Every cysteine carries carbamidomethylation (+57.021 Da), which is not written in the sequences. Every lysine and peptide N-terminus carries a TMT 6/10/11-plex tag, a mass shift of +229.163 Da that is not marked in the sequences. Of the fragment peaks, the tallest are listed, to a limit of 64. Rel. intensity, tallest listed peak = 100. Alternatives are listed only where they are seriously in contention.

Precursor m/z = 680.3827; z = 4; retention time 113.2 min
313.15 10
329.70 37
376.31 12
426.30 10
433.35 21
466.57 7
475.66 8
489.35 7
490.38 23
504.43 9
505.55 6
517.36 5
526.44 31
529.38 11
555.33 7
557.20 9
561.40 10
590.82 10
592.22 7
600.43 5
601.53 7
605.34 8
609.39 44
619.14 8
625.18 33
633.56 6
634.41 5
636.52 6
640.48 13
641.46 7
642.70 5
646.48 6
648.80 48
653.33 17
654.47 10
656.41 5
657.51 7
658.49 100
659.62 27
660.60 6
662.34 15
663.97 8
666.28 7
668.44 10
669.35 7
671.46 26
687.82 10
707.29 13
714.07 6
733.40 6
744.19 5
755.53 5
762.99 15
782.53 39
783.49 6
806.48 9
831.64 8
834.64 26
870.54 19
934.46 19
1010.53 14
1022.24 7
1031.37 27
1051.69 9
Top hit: SVPPATPATPTSPATVDAAVPGAGK (90%)
Mods: only the fixed ones | Elemental formula: C115[13C]8H202N28[15N]2O38 | Calculated monoisotopic mass: 2717.5005 Da | Mass error: +0.4 ppm | Cleavages seen: 7 of 24 | Protein: Phostensin (PPP1R18, Q6NYC8) | Location: 479-503 | Observed mass: 2717.502 Da | Residues whose order the peaks leave open: S1-T6, P7-T9, P10-V20
Assignments:
329.70,y5(2+)
376.31,y1
433.35,y2
504.43,y3
526.44,b9(2+)
561.40,y4
640.48,y5-H2O
658.49,y5
659.62,y5 13C
782.53,b6
783.49,b6 13C
834.64,y16(2+)
1031.37,b20(2+)
1051.69,b9

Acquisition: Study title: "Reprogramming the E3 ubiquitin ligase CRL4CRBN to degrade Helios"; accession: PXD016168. The sample was obtained from Homo sapiens. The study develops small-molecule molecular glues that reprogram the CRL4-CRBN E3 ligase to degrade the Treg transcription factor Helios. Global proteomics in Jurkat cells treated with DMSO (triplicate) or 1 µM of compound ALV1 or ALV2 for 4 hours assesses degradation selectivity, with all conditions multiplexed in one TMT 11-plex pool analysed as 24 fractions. Sample conditions: run type: fraction series; strain: Jurkat; material: cells; health: T-cell acute lymphoblastic leukemia cell line; time: 4 hours; tmt channels: vehicle (DMSO) x3, ALV1 1 µM, ALV2 1 µM; fraction: 24. Digestion of the proteins employed trypsin. Recorded with CID fragmentation (instrument: Orbitrap Fusion Lumos). Fragment m/z values are accurate only to about 0.5.